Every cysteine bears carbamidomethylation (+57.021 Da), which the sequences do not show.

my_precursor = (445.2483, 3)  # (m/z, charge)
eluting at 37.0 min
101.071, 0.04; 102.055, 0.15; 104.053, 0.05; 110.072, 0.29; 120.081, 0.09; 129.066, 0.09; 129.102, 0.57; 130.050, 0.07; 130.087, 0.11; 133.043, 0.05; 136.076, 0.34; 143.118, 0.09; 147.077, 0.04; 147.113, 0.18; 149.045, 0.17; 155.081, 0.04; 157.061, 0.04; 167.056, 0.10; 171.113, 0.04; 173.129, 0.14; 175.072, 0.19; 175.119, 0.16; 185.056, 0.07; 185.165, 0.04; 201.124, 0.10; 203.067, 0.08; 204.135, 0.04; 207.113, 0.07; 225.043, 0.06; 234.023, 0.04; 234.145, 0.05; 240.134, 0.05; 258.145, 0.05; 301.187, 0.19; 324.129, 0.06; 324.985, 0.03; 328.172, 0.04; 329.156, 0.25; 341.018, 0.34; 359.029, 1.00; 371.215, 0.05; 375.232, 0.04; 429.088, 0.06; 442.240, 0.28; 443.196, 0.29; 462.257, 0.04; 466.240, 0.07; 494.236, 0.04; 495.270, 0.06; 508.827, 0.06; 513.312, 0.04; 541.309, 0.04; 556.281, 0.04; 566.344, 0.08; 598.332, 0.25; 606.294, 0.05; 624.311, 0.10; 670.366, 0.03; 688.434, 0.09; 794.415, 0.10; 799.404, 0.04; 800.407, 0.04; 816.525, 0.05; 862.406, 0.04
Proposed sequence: DSDSLKAQLTKK [good]
PTMs: none
Molecular formula: C56H100N16O21
Calculated mass: 1332.7249 Da
Mass error: -1.4 ppm
Bond coverage: 5 of 11
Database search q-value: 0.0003
From protein: 14-3-3 domain-containing protein (DPMN_189858, A0A9D4IB75)
Annotation:
mz,ion
147.113,y1
688.434,y6
816.525,y7
508.827,y9++
566.344,y10++
203.067,b2
129.102,y1-H2O
130.087,y1-NH3
185.056,b2-H2O
175.072,a2
101.071,Q immonium
Likely interfering peptide: RGDIVGIEGHPGK, 3+, precursor 445.58. Ions: y2 204.135, y3 301.187, b3 329.156, b4 442.240, y5 495.270, b5 541.309, b6 598.332, y6 624.311, y8 794.415

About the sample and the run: The sample was prepared from Dreissena rostriformis bugensis. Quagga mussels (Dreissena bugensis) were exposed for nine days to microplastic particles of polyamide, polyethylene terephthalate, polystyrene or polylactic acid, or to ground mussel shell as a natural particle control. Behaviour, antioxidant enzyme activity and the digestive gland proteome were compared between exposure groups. Digestive gland lysed in urea/thiourea/CHAPS buffer, sonicated, reduced, alkylated and trypsin-digested in solution; nano-LC on PepMap C18 (50 cm) with 170 min gradient; Q Exactive HF-X data-dependent acquisition, top 15. Sample details: material: digestive gland. Enzymatic digestion was performed using trypsin. Data were collected on Q Exactive HF-X.